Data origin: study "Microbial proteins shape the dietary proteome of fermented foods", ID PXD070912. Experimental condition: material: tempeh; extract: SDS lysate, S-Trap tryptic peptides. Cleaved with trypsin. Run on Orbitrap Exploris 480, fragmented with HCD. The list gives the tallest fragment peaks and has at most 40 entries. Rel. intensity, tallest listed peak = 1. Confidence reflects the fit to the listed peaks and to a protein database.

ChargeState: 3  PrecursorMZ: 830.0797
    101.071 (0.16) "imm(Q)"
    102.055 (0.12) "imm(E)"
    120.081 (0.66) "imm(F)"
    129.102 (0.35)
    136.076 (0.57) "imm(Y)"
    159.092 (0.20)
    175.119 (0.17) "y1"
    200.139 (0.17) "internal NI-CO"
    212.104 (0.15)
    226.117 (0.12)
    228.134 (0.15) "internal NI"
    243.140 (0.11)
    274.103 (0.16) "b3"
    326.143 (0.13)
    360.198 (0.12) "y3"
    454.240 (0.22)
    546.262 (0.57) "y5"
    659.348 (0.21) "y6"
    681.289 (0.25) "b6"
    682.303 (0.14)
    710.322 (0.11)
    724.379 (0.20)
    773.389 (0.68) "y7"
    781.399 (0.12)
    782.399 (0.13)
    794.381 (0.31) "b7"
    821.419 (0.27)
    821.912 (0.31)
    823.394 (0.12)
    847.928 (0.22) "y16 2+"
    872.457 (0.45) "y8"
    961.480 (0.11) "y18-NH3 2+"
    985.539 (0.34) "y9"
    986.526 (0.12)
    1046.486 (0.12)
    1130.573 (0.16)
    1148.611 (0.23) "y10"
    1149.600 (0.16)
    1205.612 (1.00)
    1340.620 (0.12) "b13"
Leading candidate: TGDLYMIPSGSAFYLVNIGEGQR (almost certain)
PTMs: none; Theoretical neutral mass: 2487.2104 Da; Precursor error: +2.8 ppm; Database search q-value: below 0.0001; Neutral mass: 2487.217 Da; Residues whose order the peaks leave open: T1-D3, L4-M6, P8-F13, G19-E20, G21-Q22